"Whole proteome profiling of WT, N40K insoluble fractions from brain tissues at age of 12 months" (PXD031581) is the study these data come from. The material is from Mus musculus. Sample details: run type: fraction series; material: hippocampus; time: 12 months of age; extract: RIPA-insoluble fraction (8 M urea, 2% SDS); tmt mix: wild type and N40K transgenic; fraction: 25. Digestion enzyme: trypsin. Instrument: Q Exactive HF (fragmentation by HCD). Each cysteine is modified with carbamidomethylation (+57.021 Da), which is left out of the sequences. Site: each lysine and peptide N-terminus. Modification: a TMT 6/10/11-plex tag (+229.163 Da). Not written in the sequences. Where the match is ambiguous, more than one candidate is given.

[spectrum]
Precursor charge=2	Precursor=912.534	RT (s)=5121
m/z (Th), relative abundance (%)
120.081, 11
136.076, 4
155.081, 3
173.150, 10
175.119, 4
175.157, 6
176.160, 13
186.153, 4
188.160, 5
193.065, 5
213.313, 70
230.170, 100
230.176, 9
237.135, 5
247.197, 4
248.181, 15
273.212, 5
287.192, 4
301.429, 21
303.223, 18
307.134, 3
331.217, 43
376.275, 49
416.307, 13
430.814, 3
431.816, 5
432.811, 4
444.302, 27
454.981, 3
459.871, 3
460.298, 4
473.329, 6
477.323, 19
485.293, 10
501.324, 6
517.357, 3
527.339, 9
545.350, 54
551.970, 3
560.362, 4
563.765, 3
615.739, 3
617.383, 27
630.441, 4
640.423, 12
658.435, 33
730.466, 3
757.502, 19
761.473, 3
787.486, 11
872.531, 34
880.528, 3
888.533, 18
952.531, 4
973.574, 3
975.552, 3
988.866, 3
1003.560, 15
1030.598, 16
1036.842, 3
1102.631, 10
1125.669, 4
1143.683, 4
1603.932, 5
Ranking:
#1 TLTLVDTGIGM[+15.9949]TK - 55%
#2 TLTIVDTGIGM[+15.9949]TK - 40%
The sequence fits with Ile and with Leu.
Explained peaks under the best match: whole tag 230.17, b3 545.35, y1 376.28, b1 331.22, b6 872.53, b4 658.44, b2 444.30, y4-CH4SO 617.38, y2 477.32, b5 757.50, y7-CH4SO 888.53, a1 303.22, b8 1030.60, y8-CH4SO 1003.56, a2 416.31, b4-H2O 640.42, y6-CH4SO 787.49, y9-CH4SO 1102.63, b3-H2O 527.34, y2-NH3 460.30, a4 630.44, y3-CH4SO 560.36, b9-H2O 1125.67, y7 952.53, b9 1143.68, parent-CH4SO(2+) 880.53, y5-CH4SO 730.47, b7 973.57, a3 517.36